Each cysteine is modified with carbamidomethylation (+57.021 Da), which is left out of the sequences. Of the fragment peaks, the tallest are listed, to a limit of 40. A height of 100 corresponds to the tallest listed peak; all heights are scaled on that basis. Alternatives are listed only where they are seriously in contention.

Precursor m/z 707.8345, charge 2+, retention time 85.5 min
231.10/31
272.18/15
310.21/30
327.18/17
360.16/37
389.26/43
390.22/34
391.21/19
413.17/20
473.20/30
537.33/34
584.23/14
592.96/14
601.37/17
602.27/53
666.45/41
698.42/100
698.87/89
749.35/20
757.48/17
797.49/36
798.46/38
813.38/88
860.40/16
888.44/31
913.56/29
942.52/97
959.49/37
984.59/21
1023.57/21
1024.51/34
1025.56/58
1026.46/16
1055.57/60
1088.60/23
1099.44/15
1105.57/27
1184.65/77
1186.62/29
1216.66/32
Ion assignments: 360.16 is y4, 757.48 is y7, 888.44 is y8, 959.49 is y9, 1088.60 is y10, 1216.66 is y12, 327.18 is b4, 1055.57 is b10, 310.21 is b4-NH3, 698.42 is precursor-H2O++
Top candidate: PTGAEAMSYFVGGK, 85%; none of these, 15%
Chemical formula: C63H95N15O20S
Calculated mass: 1413.6599 Da
Intensity explained: 26%
Backbone bonds with an ion: 6 of 13
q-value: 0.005
From protein: Uncharacterized protein (AB1Y20_011375, A0AB34IPZ0)
Observed mass: 1413.654 Da

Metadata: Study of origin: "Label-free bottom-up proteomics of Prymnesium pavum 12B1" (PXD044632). The sample was sourced from Prymnesium parvum. The sample: strain: 12B1; material: lyophilized cell pellet; extract: tryptic peptides (urea/SDS lysate). The peptides come from proteins digested with trypsin. Acquired on Orbitrap Fusion with CID. Fragment masses are of low resolution, good to about 0.5 m/z.